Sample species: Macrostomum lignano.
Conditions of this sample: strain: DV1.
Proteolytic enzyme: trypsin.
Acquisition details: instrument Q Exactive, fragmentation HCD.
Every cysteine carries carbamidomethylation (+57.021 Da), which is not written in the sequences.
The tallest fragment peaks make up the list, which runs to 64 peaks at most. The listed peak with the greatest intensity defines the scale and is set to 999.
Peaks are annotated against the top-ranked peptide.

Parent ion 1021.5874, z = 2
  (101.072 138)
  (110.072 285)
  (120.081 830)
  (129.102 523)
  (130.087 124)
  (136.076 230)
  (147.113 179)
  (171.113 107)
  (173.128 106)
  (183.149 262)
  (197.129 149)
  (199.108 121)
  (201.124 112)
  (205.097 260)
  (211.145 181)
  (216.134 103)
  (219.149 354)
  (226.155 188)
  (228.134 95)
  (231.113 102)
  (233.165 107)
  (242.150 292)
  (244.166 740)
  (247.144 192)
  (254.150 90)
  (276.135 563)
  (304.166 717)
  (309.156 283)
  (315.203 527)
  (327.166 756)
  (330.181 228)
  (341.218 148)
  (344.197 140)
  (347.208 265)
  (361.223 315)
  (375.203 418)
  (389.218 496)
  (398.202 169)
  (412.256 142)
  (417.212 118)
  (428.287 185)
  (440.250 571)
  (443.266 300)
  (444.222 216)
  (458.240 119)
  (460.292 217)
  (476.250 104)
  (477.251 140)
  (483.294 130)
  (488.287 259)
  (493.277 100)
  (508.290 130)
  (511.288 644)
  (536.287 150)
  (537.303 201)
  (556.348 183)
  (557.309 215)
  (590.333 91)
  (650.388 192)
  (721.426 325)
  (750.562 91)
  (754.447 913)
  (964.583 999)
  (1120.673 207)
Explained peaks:
147.113,y1
244.166,y2
315.203,y3
428.287,y4
556.348,y5
754.447,y7
964.583,y9
1120.673,y11
247.144,b2
304.166,b3
375.203,b4
488.287,b5
129.102,y1-H2O
130.087,y1-NH3
226.155,y2-H2O
219.149,a2
347.208,a4
460.292,a5
242.150,int GAL
254.150,int GVP
276.135,int FGA
309.156,int PTQ-H2O
327.166,int PTQ
389.218,int FGAL
440.250,int IPTQ
511.288,int PTQIA
537.303,int PIPTQ
650.388,int PIPTQI
101.072,imm Q
120.081,imm F
Assignment: VFGALFSSLGVPIPTQIAPK
Conf.: 99%
Could also be: none in contention
Calculated mass: 2041.1612 Da; Error: -0.5 ppm; Explained intensity: 69%; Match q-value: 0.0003